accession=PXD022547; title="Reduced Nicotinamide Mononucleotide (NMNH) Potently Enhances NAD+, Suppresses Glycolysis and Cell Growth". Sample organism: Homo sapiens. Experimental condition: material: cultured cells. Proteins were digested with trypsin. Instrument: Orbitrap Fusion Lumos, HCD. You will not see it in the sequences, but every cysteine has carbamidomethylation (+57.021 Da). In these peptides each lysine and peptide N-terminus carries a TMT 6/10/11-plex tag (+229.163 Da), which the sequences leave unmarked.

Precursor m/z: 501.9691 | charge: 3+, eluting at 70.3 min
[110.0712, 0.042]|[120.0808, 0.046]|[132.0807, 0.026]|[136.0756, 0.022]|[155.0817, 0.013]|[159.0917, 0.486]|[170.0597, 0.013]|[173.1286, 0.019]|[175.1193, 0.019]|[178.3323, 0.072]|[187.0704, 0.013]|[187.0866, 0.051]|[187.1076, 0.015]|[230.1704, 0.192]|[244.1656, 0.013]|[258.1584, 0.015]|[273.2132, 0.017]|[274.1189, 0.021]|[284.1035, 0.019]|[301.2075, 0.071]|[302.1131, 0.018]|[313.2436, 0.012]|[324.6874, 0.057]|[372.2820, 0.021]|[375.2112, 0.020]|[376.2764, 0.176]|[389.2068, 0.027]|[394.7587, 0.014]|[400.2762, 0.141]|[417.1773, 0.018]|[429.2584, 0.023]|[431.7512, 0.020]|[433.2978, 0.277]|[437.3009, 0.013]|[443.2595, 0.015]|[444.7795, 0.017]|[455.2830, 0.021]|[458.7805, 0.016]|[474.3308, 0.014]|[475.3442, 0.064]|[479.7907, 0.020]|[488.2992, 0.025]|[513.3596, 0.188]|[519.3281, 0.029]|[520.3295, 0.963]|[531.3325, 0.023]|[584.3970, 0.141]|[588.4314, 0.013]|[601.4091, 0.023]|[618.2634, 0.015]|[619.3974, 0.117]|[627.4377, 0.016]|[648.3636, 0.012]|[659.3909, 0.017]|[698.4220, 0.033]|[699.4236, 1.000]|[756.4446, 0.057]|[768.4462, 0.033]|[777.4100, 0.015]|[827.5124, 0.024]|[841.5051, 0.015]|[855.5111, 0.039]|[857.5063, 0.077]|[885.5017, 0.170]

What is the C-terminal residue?
Lysine, symbol K.

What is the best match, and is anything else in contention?
AVLADWVSGK
Reliability: 0.99
Other contenders: none

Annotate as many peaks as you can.
mz,ion
159.0917,immonium W
187.0704,internal AD
187.1076,internal VS
230.1704,whole tag
273.2132,a1+
274.1189,internal DW-CO
301.2075,b1+
302.1131,internal DW
372.2820,a2+
376.2764,y1+
400.2762,b2+
433.2978,y2+
513.3596,b3+
520.3295,y3+
584.3970,b4+
619.3974,y4+
699.4236,b5+
857.5063,a6+
885.5017,b6+

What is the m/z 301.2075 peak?
The peak at m/z 301.2075 is b1+: the first residue (A), charge 1+.

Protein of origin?
Guanine nucleotide-binding protein-like 3-like protein (GNL3L, Q9NVN8), residues 387 to 396.

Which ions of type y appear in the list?
y1, y2, y3 and y4.